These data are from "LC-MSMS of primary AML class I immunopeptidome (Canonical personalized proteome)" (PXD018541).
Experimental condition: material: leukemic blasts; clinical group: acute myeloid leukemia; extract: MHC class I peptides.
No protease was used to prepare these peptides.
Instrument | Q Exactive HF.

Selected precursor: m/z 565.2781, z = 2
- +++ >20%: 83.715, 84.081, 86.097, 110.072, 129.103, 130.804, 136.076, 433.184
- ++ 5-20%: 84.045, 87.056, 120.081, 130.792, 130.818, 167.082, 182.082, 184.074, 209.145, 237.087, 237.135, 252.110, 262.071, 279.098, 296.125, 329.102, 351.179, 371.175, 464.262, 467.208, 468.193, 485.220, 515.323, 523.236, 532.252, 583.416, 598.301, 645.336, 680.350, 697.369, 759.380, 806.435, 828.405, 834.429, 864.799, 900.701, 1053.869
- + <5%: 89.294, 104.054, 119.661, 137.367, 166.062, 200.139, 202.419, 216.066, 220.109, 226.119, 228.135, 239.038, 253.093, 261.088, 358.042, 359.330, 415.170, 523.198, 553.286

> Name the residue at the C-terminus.
Y, that is, tyrosine.

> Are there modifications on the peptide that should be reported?
Yes. Modification list: cyclisation to pyroglutamate on the N-terminus.

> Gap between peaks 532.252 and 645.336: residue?
For a gap of 113.084, the match is leucine or isoleucine (L/I), with residue mass 113.084.

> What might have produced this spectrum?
{"[Gln->pyro-Glu]-QMKNIVHNY": 0.99}

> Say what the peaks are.
mz,ion
84.045,a1
84.081,Imm-K-NH3
86.097,Imm-L/I
87.056,Imm-N
104.054,Imm-M
110.072,Imm-H
136.076,Imm-Y
182.082,y1
200.139,int NI-CO
228.135,int NI
237.135,int VH
252.110,int HN
279.098,y2-NH3
296.125,y2
351.179,int VHN
371.175,b3
415.170,y3-H2O
433.184,y3
464.262,int NIVH
467.208,b4-H2O
468.193,b4-NH3
485.220,b4
532.252,y4
598.301,b5
645.336,y5
680.350,b6-NH3
697.369,b6
759.380,y6
806.435,a7
834.429,b7

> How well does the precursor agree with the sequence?
With a calculated m/z of 565.2766, the error comes to +2.7 ppm.